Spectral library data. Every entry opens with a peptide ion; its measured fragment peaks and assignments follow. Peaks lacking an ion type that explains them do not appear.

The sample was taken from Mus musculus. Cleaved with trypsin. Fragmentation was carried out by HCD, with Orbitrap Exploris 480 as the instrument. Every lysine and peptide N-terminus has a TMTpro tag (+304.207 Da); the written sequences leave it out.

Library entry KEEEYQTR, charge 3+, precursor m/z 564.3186
Mz 136.077, ab 42, assignment imm. Y
Mz 158.093, ab 28, assignment y1-17
Mz 175.120, ab 100, assignment y1
Mz 433.786, ab 20, assignment b2(2+)
Mz 498.309, ab 22, assignment b3(2+)
Mz 567.292, ab 81, assignment y4
Mz 644.364, ab 32, assignment b5(2+)
Mz 696.336, ab 53, assignment y5
Mz 825.380, ab 42, assignment y6
Mz 954.423, ab 35, assignment y7
Confidence: confident, 99%

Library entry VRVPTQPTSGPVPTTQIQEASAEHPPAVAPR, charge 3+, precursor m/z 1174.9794
Mz 272.174, ab 9, assignment y2
Mz 343.211, ab 10, assignment y3
Mz 428.217, ab 11, assignment TQPT internal
Mz 610.371, ab 18, assignment y6
Mz 664.391, ab 18, assignment b10(2+)
Mz 690.396, ab 8, assignment y7-17
Mz 707.424, ab 100, assignment y7
Mz 712.918, ab 8, assignment b11(2+)
Mz 713.419, ab 10, assignment b11(2+)+i
Mz 762.453, ab 29, assignment b12(2+)
Mz 762.954, ab 36, assignment b12(2+)+i
Mz 844.484, ab 21, assignment y8
Mz 973.528, ab 9, assignment y9
Mz 985.618, ab 14, assignment b6
Mz 1044.565, ab 11, assignment y10
Mz 1131.597, ab 16, assignment y11
Mz 1132.601, ab 17, assignment y11+i
Mz 1202.635, ab 18, assignment y12
Mz 1203.638, ab 19, assignment y12+i
Mz 1327.777, ab 10, assignment b10
Mz 1331.678, ab 12, assignment y13
Mz 1332.682, ab 18, assignment y13+i
Mz 1442.720, ab 7, assignment y14-17
Mz 1443.719, ab 7, assignment y14-17+i
Mz 1459.739, ab 20, assignment y14
Mz 1460.741, ab 23, assignment y14+i
Mz 1495.902, ab 33, assignment a12
Mz 1496.906, ab 38, assignment a12+i
Mz 1523.898, ab 29, assignment b12
Mz 1524.901, ab 36, assignment b12+i
Mz 1572.823, ab 8, assignment y15
Mz 1573.827, ab 12, assignment y15+i
Confidence: confident, 99%

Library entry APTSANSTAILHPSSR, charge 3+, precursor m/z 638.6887
Mz 175.120, ab 38, assignment y1
Mz 305.216, ab 19, assignment cleaved tag
Mz 376.254, ab 59, assignment b1
Mz 429.212, ab 17, assignment y4-17
Mz 446.239, ab 100, assignment y4
Mz 574.357, ab 23, assignment b3
Mz 583.298, ab 60, assignment y5
Mz 643.378, ab 30, assignment b4-18
Mz 661.388, ab 86, assignment b4
Mz 696.383, ab 63, assignment y6
Mz 732.426, ab 39, assignment b5
Mz 809.467, ab 42, assignment y7
Mz 846.470, ab 15, assignment b6
Mz 880.506, ab 44, assignment y8
Mz 981.554, ab 30, assignment y9
Mz 1068.589, ab 18, assignment y10
Mz 1105.586, ab 14, assignment b9
Confidence: confident, 99%